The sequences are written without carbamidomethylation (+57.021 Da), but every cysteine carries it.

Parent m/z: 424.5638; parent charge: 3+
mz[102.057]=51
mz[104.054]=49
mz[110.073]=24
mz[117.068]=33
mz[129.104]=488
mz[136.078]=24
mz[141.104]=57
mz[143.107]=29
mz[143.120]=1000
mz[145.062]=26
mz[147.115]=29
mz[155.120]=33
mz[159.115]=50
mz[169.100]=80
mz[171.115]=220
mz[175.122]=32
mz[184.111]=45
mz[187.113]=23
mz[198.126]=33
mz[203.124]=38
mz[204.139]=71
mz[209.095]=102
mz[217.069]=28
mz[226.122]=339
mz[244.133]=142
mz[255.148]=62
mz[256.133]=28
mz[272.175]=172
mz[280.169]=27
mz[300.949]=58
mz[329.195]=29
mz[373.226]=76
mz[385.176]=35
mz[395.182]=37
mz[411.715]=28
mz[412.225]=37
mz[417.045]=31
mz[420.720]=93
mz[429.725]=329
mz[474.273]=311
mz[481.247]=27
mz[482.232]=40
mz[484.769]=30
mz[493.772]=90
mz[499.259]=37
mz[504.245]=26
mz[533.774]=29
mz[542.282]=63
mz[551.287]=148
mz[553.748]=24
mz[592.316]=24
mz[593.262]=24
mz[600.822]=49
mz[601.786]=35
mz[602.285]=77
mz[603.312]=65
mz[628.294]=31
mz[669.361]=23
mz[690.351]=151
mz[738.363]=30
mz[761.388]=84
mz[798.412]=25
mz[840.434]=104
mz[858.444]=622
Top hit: AVDKPASETTPR
How sure: 0.99
Modifications: none; Chemical formula: C53H90N16O20; Calculated monoisotopic mass: 1270.6517 Da; Error: +14.0 ppm; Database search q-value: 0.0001; Species: Carnobacterium maltaromaticum; Observed mass: 1270.670 Da; Order not fixed by the main ion series: none
Fragment assignments: immonium E at 102.057 | int. PA-CO at 141.104 | a2 at 143.120 | int. PA at 169.100 | b2 at 171.115 | y1 at 175.122 | y3 2+ at 187.113 | int. DK at 244.133 | y2-NH3 at 255.148 | int. PAS at 256.133 | y2 at 272.175 | y3 at 373.226 | int. PASE at 385.176 | int. DKPA at 412.225 | y8-H2O 2+ at 420.720 | y8 2+ at 429.725 | y4 at 474.273 | y9-H2O 2+ at 484.769 | y9 2+ at 493.772 | y10-H2O 2+ at 542.282 | y10 2+ at 551.287 | y11-NH3 2+ at 592.316 | y11 2+ at 600.822 | y5 at 603.312 | b7 at 669.361 | y6 at 690.351 | y7 at 761.388 | b8 at 798.412 | y8-H2O at 840.434 | y8 at 858.444

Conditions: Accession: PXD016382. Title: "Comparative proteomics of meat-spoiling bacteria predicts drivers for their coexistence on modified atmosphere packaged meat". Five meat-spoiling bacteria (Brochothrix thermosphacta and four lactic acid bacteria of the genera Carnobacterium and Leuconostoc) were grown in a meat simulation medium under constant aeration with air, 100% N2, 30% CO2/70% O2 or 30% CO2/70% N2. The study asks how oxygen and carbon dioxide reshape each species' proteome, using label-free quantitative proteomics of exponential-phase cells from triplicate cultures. Experimental condition: material: bacterial cells; medium: meat simulation medium; time: exponential growth phase. The peptides come from proteins digested with trypsin. Mass spectrometer: Q Exactive HF-X. Fragmentation method: HCD.